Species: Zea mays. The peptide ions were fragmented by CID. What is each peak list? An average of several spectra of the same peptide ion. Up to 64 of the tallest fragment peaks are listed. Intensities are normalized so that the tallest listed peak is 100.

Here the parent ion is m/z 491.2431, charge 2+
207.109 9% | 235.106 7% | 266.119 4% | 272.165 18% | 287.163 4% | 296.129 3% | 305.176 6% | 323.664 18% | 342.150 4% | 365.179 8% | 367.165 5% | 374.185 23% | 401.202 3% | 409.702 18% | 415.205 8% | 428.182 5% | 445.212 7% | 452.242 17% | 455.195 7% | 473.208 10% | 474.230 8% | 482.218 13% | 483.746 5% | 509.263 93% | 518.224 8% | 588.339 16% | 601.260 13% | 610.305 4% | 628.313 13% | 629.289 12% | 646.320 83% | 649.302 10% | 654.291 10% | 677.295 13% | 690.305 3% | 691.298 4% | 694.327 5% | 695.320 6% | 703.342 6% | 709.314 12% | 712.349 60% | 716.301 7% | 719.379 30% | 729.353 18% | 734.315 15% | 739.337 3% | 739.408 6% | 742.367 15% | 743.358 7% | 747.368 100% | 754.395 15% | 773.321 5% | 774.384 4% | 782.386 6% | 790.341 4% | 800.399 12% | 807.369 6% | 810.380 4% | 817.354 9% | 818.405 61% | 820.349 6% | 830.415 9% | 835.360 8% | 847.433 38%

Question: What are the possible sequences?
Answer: YATHGFGTK
Estimated confidence: 99%

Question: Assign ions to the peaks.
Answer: y7 747.368 | y5 509.263 | y6 646.320 | y8 818.405 | y7²⁺ 374.185 | y8²⁺ 409.702 | y6²⁺ 323.664 | y7-H2O 729.353 | y4 452.242 | b7 734.315 | y6-H2O 628.313 | b6 677.295 | y6-NH3 629.289 | y8-H2O 800.399 | b4 473.208 | a6 649.302 | b8-H2O 817.354 | a2 207.109 | b8 835.360 | y7-H2O²⁺ 365.179 | b4-H2O 455.195 | b2 235.106 | b7-H2O 716.301 | a4 445.212 | a8 807.369 | y3 305.176 | internal ATHG 367.165 | internal HGF 342.150 | y3-H2O 287.163 | internal THG 296.129